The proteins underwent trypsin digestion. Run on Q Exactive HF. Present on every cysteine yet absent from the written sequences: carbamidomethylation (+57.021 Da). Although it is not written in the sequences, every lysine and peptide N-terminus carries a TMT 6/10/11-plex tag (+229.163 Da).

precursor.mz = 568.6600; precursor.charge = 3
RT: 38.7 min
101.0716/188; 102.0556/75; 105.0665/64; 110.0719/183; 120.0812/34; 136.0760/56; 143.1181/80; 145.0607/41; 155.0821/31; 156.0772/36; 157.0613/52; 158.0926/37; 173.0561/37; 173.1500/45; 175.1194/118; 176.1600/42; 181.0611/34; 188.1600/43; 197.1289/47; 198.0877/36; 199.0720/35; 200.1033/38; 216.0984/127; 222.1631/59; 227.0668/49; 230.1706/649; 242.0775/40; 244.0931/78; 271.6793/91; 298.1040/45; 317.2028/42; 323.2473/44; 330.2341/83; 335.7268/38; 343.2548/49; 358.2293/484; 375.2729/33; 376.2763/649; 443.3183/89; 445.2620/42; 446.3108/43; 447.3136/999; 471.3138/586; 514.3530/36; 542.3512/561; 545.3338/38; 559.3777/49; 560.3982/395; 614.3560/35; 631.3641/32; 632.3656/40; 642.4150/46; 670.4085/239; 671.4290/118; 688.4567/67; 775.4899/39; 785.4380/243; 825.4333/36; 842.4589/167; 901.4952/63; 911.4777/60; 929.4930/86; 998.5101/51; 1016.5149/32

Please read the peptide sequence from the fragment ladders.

At charge 3+, a precursor m/z of 568.6600 gives a neutral mass of 1702.958 Da.

Stepping through the y ions from the C-terminus, beginning from water plus a proton (19.018):
y1 376.2763: +357.2585 = K(+229.16)
y2 447.3136: +71.0373 = A
y3 560.3982: +113.0846 = L/I
y4 688.4567: +128.0585 = Q
y5 775.4899: +87.0332 = S
What remains between the final y ion and the whole peptide (MH+)? 928.48 = an unread stretch

b ions in order from the N-terminus, measured from a proton (1.007):
b1 358.2293: +357.2220 = Q with the terminal +229.16
b2 471.3138: +113.0845 = L/I
b3 542.3512: +71.0374 = A
b4 670.4085: +128.0573 = Q
b5 785.4380: +115.0295 = D
b6 842.4589: +57.0209 = G
b7 929.4930: +87.0341 = S
b8 1016.5149: +87.0219 = S

We match the spectrum to QIAQDGSSQLAK, calculated mass 1702.962 Da. The masses do not tell L from I, so that choice is not read from the ladders.

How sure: 90%
Peak labels:
376.2763,y1
447.3136,y2
560.3982,y3
688.4567,y4
775.4899,y5
358.2293,b1
471.3138,b2
542.3512,b3
670.4085,b4
785.4380,b5
842.4589,b6
929.4930,b7
1016.5149,b8
671.4290,y4-NH3
825.4333,b6-NH3
911.4777,b7-H2O
998.5101,b8-H2O
330.2341,a1
443.3183,a2
514.3530,a3
642.4150,a4
901.4952,a7
145.0607,int(GS)
173.0561,int(DG)
198.0877,int(SQ-H2O)
200.1033,int(AQ)
216.0984,int(SQ)
244.0931,int(QD)
101.0716,imm(Q)
230.1706,intact tag